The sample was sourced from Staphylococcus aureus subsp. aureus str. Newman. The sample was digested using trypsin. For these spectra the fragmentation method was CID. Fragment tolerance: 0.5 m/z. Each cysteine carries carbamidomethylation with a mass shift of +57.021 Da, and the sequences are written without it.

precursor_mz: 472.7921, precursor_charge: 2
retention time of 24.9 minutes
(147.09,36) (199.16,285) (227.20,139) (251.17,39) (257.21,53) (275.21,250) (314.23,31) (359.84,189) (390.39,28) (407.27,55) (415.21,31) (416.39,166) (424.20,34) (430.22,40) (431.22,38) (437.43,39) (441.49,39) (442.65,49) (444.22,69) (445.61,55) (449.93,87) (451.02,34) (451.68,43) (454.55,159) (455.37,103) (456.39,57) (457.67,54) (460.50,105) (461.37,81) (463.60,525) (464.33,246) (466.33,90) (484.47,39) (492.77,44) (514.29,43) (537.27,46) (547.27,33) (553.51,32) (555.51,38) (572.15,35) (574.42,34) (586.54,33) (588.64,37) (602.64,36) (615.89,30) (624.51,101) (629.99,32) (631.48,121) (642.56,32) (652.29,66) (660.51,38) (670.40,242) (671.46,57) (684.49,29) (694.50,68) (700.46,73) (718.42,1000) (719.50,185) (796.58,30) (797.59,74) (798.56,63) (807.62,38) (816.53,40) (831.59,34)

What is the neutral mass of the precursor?
First m/z − 1.00728, then × 2: 943.570 Da.

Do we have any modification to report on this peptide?
None to report.

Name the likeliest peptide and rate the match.
LLSGLADKK (very strong, 99%)

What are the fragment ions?
mz,ion
718.42,y7+
463.60,precursor-H2O++
199.16,a2+
275.21,y2+
670.40,b7+
359.84,y7++
719.50,y7+ iso1
416.39,y8++
227.20,b2+
631.48,y6+
466.33,b5-H2O+
700.46,y7-H2O+
444.22,y4-NH3+
652.29,b7-H2O+
671.46,b7+ iso1
257.21,y2-H2O+
537.27,b6-H2O+
484.47,b5+
555.51,b6+
147.09,y1+
574.42,y5+
831.59,y8+
314.23,b3+
390.39,y3+